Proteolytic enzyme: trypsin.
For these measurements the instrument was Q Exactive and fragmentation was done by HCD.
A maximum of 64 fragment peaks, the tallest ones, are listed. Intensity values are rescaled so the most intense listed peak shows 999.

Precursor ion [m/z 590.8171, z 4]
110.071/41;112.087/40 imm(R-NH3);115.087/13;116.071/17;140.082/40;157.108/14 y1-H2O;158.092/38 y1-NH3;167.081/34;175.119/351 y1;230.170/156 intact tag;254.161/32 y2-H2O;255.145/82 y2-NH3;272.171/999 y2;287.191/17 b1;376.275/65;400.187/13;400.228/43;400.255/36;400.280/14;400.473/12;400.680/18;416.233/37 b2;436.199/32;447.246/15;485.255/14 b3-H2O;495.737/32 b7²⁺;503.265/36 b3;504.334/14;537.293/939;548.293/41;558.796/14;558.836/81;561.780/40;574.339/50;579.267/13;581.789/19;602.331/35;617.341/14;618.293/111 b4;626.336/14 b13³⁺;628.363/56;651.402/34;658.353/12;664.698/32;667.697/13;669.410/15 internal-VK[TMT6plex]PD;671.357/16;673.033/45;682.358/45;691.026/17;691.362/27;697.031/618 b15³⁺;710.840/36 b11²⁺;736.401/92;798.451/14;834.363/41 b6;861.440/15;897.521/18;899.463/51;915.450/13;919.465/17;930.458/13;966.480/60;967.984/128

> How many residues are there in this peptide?
A total of 17 residues.

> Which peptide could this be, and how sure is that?
[TMT6plex]-GESDTDRTTVEVK[TMT6plex]PDPR
Confidence: 0.99

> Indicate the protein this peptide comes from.
KIAA0319 like (Kiaa0319l, A0A8I6APE1), residues 848 to 864; the same sequence is also encoded elsewhere (other genes: 1).

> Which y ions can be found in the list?
y1 and y2.